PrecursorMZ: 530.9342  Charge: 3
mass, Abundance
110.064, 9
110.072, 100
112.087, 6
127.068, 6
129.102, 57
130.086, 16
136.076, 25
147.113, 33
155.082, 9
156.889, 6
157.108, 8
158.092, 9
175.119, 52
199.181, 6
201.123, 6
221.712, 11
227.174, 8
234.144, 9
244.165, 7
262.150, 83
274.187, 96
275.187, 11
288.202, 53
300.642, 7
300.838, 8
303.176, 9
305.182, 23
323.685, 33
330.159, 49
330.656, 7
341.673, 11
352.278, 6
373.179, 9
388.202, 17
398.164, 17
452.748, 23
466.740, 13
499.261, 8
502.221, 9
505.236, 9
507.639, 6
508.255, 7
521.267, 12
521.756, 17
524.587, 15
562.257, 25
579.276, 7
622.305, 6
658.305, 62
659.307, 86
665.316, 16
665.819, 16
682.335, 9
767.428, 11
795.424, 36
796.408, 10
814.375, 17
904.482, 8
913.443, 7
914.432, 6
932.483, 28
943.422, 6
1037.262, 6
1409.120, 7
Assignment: RPHQYLHPGAGDSR (confidence 0.99)
Modified residues: none
Precursor error: -0.2 ppm
Matched intensity: 48%
Bonds covered: 7 of 13
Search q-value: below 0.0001
Measured neutral mass: 1589.781 Da
Order not fixed by the main ion series: R1-Y5, A10-D12
Peak identities: imm H (110.072) | imm R-NH3 (112.087) | imm Y (136.076) | PG internal (155.082) | y1-H2O (157.108) | y1-NH3 (158.092) | y1 (175.119) | y2 (262.150) | y7^2+ (330.159) | b5^2+ (341.673) | PGAGD internal (398.164) | b7^2+ (466.740) | y5 (505.236) | y6 (562.257) | y7 (659.307) | b12^2+ (665.316) | b12^2+ iso1 (665.819) | b5 (682.335) | a6 (767.428) | b6 (795.424) | a7 (904.482) | b7 (932.483)

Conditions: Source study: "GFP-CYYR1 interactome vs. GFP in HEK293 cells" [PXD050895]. The sample was obtained from Homo sapiens. Recorded for this sample: strain: HEK293; material: cell lysate; extract: GFP-Trap affinity pull-down. Enzyme used for proteolysis: trypsin. Note that the data were acquired on Q Exactive HF-X with HCD fragmentation.